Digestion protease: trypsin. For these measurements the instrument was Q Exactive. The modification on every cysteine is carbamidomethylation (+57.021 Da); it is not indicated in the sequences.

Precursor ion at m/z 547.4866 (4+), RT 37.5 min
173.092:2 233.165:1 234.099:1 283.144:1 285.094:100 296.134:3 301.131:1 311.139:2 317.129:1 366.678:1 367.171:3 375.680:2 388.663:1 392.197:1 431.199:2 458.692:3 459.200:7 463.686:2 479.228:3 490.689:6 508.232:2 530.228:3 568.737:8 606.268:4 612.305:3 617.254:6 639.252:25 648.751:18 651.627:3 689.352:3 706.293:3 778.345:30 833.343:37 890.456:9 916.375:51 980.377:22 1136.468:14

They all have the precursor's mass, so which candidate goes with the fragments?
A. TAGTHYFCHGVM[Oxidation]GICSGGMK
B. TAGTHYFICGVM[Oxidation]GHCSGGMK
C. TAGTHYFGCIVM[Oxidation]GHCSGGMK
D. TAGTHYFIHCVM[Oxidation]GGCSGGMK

B.

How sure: near certain
Annotation:
b2: 173.09
int YF-CO: 283.14
int GTH: 296.13
int HY: 301.13
int YF: 311.14
int CGV: 317.13
int AGTH: 367.17
y7++: 388.66
y4: 392.20
y9-CH4SO++: 458.69
int GTHY: 459.20
y5: 479.23
y9++: 490.69
y11++: 568.74
y6: 639.25
y12++: 648.75
b7: 778.35
y8: 833.34
y9-CH4SO: 916.38
y9: 980.38
y11: 1136.47